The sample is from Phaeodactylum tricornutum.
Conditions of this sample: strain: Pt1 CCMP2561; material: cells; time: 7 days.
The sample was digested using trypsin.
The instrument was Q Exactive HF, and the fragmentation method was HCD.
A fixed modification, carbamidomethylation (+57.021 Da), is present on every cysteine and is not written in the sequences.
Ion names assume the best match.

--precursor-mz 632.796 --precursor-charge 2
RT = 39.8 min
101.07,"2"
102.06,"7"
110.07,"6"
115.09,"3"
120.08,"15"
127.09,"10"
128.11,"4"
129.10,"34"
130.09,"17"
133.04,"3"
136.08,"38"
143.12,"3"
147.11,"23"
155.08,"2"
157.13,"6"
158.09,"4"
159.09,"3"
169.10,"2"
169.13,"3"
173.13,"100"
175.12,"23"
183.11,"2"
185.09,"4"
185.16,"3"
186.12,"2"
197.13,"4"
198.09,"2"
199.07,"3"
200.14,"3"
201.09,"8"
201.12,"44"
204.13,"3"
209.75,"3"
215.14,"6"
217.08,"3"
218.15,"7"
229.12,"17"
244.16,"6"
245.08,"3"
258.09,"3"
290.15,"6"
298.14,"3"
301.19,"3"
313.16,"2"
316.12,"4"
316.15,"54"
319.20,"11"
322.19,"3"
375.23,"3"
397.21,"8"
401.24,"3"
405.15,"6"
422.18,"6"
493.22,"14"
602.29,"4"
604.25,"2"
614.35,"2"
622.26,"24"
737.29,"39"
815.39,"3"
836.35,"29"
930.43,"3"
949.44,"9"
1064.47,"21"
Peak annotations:
mz,ion
173.13,a2+
316.15,b3+
201.12,b2+
737.29,y6+
836.35,y7+
622.26,y5+
175.12,y1+
1064.47,y9+
229.12,internal ID
493.22,y4+
949.44,y8+
201.09,internal EA
102.06,immonium E
405.15,y3-NH3+
422.18,y3+
158.09,y1-NH3+
316.12,internal DEA
133.04,immonium C(cam)
217.08,internal DE-CO
245.08,internal DE
298.14,b3-H2O+
604.25,y5-H2O+
183.11,b2-H2O+
First choice: SIDLVDEACSR
How sure: 0.99
Calculated monoisotopic mass: 1263.5765 Da
Intensity explained: 61%
Bonds covered: 8 of 10
Taxon: Phaeodactylum tricornutum